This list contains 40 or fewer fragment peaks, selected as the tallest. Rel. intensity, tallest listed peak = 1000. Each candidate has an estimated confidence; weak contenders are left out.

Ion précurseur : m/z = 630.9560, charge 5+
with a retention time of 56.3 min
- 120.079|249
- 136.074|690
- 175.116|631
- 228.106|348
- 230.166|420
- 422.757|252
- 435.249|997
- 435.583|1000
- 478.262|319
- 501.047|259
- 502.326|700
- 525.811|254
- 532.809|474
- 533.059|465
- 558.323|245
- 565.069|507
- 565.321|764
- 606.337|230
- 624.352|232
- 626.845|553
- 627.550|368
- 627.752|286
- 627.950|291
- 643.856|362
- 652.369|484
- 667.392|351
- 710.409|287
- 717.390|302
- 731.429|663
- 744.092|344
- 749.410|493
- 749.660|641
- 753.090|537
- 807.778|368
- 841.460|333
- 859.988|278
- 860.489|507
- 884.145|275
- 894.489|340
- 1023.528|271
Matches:
* (tmt)-K(tmt)ANRPYDEPK(tmt)LQEYTQTILR, 0.90
Formula: C133[13C]12H235N34[15N]3O40
Calculated mass: 3149.7806 Da
Mass error: -11.7 ppm
Cleavages seen: 8 of 19
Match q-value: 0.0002
From protein: Calretinin (Calb2, Q08331)
Residues: 142-161
Taxon: Mus musculus
Observed mass: 3149.744 Da
Explained peaks:
- immonium Y, 136.074
- y(1), 175.116
- intact tag, 230.166
- b(7)^3+, 435.249
- b(7)^3+ isotope, 435.583
- b(8)^3+, 478.262
- y(4), 502.326
- precursor-17^5+, 627.550
- precursor-17^5+ isotope, 627.752
- precursor-17^5+ 2nd isotope, 627.950
- b(7)-17^2+, 643.856
- b(7)^2+, 652.369
- b(11)^3+, 667.392
- y(6), 731.429
- b(13)^3+, 753.090
- y(12)^2+, 859.988
- y(12)^2+ isotope, 860.489
- y(7), 894.489
- y(8), 1023.528

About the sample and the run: The origin of the sample is Mus musculus. The study tests whether sitagliptin, an antidiabetic drug, reduces L-dopa-induced dyskinesia in a mouse model of Parkinson's disease made by unilateral 6-OHDA lesion. Lesioned mice received L-dopa with vehicle or with sitagliptin for 11 days, and striatal proteomes were compared by TMT 11-plex labelling with high-pH fractionation. Experimental condition: run type: fraction series; material: striatum; mixed conditions: vehicle + L-dopa and sitagliptin + L-dopa; fraction: fraction 03. Enzyme used for proteolysis: trypsin. Mass spectrometer: Orbitrap Exploris 240. Fragmentation method: HCD.